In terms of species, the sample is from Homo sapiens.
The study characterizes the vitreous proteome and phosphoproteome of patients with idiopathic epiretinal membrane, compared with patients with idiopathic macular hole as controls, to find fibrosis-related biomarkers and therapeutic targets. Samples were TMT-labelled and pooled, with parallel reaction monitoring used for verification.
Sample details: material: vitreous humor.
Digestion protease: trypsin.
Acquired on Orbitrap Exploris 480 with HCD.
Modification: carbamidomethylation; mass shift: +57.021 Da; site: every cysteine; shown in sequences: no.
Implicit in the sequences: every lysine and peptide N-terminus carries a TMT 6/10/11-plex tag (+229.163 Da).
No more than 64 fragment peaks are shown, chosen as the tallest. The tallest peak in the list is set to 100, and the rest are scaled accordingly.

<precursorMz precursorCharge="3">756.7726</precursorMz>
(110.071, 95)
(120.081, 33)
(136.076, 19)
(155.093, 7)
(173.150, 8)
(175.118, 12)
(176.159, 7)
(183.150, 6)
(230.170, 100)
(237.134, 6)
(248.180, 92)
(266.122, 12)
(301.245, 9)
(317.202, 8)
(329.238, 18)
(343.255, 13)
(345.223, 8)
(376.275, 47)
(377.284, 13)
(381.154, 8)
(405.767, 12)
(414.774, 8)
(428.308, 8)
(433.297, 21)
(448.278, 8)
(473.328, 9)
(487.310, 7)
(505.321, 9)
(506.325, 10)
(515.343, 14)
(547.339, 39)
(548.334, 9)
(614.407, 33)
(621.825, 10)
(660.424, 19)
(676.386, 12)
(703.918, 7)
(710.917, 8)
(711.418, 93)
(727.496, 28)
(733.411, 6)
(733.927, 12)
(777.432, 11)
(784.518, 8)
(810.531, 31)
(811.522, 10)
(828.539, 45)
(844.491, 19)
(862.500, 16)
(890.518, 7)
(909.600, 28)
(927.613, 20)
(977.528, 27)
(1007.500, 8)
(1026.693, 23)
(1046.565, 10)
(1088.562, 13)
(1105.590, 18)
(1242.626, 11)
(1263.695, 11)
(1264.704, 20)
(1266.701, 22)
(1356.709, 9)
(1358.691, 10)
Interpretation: VVSVLTVVHQDW(ox)LNGK - very likely
PTMs: oxidation on W12 | Calculated mass: 2267.3043 Da | Share of listed intensity explained: 53% | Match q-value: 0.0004 | Precursor neutral mass: 2267.296 Da | Residues whose order the peaks leave open: none
Explained peaks:
* 110.071 = imm. H
* 230.170 = whole tag
* 237.134 = int VH
* 266.122 = int HQ
* 301.245 = a1
* 329.238 = b1
* 376.275 = y1
* 381.154 = int HQD
* 428.308 = b2
* 433.297 = y2
* 515.343 = b3
* 547.339 = y3
* 614.407 = b4
* 621.825 = y8++
* 660.424 = y4
* 703.918 = b11++
* 727.496 = b5
* 810.531 = b6-H2O
* 828.539 = b6
* 862.500 = y5
* 909.600 = b7-H2O
* 927.613 = b7
* 977.528 = y6
* 1088.562 = y7-NH3
* 1105.590 = y7